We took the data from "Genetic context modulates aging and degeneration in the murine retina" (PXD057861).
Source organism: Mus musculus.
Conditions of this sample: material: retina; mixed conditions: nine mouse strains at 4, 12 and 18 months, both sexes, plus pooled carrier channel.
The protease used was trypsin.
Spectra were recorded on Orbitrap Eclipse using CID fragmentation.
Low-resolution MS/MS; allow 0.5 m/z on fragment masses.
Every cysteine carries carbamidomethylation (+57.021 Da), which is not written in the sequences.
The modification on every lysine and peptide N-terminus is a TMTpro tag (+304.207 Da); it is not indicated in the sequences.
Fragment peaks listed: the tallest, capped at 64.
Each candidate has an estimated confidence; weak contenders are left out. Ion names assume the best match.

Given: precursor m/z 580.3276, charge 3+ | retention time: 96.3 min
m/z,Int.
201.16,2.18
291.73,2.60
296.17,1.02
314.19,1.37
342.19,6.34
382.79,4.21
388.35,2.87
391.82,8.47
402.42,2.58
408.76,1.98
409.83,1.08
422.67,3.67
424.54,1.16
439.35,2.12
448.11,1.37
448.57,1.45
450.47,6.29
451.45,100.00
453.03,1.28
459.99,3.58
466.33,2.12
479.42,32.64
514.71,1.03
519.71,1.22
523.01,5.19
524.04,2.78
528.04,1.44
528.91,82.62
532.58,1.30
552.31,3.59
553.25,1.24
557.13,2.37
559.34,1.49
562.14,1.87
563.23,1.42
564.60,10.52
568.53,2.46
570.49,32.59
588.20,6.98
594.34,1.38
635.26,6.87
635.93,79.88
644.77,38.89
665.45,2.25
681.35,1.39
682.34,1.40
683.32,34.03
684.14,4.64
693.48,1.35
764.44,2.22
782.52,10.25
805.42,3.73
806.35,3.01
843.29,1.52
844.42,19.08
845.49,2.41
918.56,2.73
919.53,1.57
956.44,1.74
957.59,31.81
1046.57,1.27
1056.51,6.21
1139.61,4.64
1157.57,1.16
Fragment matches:
- 291.73: y2++
- 342.19: y3++
- 391.82: y4++
- 422.67: b5++
- 439.35: y5-H2O++
- 451.45: y1
- 479.42: b6++
- 528.91: b7++
- 564.60: y2-H2O
- 570.49: b8-H2O++
- 644.77: b9++ or y9++
- 665.45: y3-H2O
- 683.32: y3
- 684.14: y3 isotope
- 764.44: y4-H2O
- 782.52: y4
- 844.42: b5
- 845.49: b5 isotope
- 957.59: b6
- 1056.51: b7
- 1139.61: b8-H2O
Possible identities:
- FGDGYIVTMK (confident, 99%)
Explained intensity: 71% | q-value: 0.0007 | From protein: Retinal-specific phospholipid-transporting ATPase ABCA4 (Abca4, O35600) | Neutral mass: 1737.961 Da